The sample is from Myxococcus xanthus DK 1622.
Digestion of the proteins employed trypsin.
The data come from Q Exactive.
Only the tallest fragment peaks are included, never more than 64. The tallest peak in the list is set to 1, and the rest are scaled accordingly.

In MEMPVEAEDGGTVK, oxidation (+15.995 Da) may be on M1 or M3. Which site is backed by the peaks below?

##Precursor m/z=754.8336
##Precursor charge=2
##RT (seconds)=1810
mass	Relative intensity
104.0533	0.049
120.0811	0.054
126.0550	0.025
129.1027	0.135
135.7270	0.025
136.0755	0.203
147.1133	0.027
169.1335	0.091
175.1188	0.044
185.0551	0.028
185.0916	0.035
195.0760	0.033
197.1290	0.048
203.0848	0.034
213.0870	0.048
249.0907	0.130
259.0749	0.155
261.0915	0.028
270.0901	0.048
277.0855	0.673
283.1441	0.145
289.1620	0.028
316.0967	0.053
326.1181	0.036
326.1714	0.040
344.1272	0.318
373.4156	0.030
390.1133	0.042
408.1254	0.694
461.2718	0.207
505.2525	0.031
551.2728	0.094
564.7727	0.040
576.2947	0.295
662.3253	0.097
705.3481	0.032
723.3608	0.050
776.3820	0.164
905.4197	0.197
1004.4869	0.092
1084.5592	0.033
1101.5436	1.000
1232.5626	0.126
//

It sits on M1: M(+15.99)EMPVEAEDGGTVK. b2 at 277.0855 and y12 at 1232.5626 can be explained by M1 but not by M3.

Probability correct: 98%
Peak assignments: y1 (147.1133), y5 (461.2718), y6 (576.2947), y7 (705.3481), y8 (776.3820), y9 (905.4197), y10 (1004.4869), y11 (1101.5436), y11^2+ (551.2728), y12 (1232.5626), b2 (277.0855), b3 (408.1254), y1-18 (129.1027), b2-64 (213.0870), b2-18 (259.0749), b3-64 (344.1272), b3-18 (390.1133), a2 (249.0907), internal PV-28 (169.1335), internal PV (197.1290), internal EM (261.0915), internal PVE (326.1714), immonium M (104.0533)